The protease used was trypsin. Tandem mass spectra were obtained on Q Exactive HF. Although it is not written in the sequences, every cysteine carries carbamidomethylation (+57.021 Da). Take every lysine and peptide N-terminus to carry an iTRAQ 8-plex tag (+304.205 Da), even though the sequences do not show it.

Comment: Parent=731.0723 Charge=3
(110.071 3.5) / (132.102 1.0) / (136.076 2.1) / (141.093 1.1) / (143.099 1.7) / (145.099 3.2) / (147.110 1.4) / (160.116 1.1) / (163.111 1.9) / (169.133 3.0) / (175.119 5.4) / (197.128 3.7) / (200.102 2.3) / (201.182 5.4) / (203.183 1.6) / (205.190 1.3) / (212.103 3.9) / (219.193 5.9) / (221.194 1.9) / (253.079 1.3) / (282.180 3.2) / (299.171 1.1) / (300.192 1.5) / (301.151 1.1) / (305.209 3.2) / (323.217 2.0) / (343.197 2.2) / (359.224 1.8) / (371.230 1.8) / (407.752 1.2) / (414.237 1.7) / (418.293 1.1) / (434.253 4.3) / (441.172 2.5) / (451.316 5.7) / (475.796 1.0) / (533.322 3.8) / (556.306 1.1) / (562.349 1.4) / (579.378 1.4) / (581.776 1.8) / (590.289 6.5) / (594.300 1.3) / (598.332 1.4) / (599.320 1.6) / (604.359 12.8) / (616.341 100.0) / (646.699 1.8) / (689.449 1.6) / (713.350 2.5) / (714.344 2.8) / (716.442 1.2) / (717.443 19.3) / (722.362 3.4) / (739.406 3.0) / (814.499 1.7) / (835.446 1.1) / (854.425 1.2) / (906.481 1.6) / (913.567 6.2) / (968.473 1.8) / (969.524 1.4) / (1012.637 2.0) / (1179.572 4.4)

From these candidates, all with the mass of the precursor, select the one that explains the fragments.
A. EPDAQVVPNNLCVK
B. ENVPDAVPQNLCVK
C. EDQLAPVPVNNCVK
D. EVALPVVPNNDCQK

Answer: D
How many b and y ions does each candidate match? 2 for A, 2 for B, 2 for C and 14 for D.

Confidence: 99%
Assigned peaks: b4 at 717.443; b3 at 604.359; y7^2 at 590.289; b6 at 913.567; y1 at 451.316; y7 at 1179.572; b1 at 434.253; b2 at 533.322; internal ALP at 282.180; intact tag at 305.209; y3 at 739.406; internal PNND at 441.172; b7 at 1012.637; y7-NH3^2 at 581.776; y5 at 968.473; b5 at 814.499; a4 at 689.449; y2-NH3 at 562.349; y2 at 579.378; y4 at 854.425